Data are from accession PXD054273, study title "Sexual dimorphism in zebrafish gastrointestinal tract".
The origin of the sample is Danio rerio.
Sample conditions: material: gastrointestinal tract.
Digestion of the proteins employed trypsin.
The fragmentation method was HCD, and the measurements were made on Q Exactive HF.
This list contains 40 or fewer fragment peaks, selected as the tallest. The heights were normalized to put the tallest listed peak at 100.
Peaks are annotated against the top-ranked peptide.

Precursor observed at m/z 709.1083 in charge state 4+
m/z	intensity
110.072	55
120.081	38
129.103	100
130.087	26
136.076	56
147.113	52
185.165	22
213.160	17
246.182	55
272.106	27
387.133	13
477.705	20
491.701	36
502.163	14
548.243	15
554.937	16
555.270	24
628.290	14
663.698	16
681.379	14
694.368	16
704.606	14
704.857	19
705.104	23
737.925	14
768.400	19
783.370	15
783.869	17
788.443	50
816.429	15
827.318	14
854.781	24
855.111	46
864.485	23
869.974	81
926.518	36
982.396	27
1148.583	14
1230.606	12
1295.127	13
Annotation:
imm. H: 110.072
y1-H2O: 129.103
y1-NH3: 130.087
imm. Y: 136.076
y1: 147.113
y2: 246.182
b2: 272.106
b3: 387.133
b8++: 491.701
b4: 502.163
b9++: 548.243
y16+++: 663.698
y11++: 681.379
prec-H2O++++: 704.606
prec-NH3++++: 704.857
prec-NH3++++ M+1: 705.104
y12++: 737.925
y13++: 788.443
y20+++: 816.429
b7-H2O: 827.318
y21+++: 854.781
y21+++ M+1: 855.111
y14++: 869.974
y15++: 926.518
b8: 982.396
b19++: 1148.583
Shortlist:
#1 C[Pyro-carbamidomethyl]KDDELTHLYTLILRPDQTYEVK (favoured)